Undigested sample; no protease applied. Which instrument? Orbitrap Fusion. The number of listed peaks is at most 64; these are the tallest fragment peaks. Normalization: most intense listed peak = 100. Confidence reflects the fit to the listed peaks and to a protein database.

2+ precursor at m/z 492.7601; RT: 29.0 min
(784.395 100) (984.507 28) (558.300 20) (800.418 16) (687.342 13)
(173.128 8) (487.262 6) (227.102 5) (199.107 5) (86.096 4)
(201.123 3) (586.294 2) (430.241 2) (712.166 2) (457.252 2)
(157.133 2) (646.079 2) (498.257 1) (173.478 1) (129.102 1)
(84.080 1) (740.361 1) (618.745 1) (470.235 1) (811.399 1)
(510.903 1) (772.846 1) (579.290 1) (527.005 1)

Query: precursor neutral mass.
983.506 Da = 2 × (m/z − 1.00728).

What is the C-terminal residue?
Threonine (T)

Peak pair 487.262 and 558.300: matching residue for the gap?
Observed 71.038, residue mass 71.037, matched to alanine (A).

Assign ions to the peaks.
430.24 = y4; 487.26 = y5 +G; 558.30 = y6 +A; 687.34 = y7 +E; 784.40 = y8 +P; 201.12 = b2 +SL; 498.26 = b5 +PEA; 470.24 = y5-NH3; 173.13 = a2; 984.51 = precursor; 199.11 = int. PE-CO; 227.10 = int. PE; 86.10 = immonium L/I

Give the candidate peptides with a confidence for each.
  SLPEAGPGRT	very strong, 99%

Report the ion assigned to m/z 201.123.
The annotation at m/z 201.123 is b2, which stands for the first 2 residues (SL), charge 1+.